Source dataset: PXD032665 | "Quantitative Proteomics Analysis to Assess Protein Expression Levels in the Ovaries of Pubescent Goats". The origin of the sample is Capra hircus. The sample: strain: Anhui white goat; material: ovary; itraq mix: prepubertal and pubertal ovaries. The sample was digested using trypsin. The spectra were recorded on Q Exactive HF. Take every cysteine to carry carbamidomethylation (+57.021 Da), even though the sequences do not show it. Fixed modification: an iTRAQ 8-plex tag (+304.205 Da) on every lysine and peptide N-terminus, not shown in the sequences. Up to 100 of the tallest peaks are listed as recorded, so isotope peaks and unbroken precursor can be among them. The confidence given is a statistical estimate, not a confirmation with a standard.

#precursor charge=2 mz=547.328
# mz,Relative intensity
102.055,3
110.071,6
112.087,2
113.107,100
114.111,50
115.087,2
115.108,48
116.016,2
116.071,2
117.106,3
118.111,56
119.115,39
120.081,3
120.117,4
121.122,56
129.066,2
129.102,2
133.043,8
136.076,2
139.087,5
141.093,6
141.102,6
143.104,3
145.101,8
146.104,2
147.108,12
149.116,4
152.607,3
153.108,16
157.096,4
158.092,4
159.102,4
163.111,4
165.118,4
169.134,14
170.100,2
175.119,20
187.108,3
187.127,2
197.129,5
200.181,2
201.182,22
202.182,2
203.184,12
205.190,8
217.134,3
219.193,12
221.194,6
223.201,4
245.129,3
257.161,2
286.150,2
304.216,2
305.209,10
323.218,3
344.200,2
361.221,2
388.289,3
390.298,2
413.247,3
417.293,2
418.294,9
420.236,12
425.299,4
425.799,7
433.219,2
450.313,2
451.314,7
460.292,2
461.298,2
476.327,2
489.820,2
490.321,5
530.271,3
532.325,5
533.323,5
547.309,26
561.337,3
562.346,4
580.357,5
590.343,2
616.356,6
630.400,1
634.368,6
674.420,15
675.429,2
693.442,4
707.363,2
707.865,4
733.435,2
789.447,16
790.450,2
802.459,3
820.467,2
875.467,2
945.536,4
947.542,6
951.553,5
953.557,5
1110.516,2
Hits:
* DLTVSVR (prob. 98%)
PTMs: only the fixed ones
Calculated monoisotopic mass: 1092.6446 Da
Explained intensity: 54%
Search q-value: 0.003
Observed mass: 1092.641 Da
Order not shown by the fragments: none
Peak assignments:
R-NH3 immonium: 112.087
tag reporter: 113.107
tag reporter: 114.111
tag reporter: 115.108
tag reporter: 117.106
tag reporter: 118.111
tag reporter: 119.115
tag reporter: 120.117
tag reporter: 121.122
y1-NH3: 158.092
y1: 175.119
y2-NH3: 257.161
y3-NH3: 344.200
y3: 361.221
b1: 420.236
y4: 460.292
y5: 561.337
b3-H2O: 616.356
b3: 634.368
y6: 674.420
y6 13C: 675.429
b4: 733.435
b5-H2O: 802.459
b5: 820.467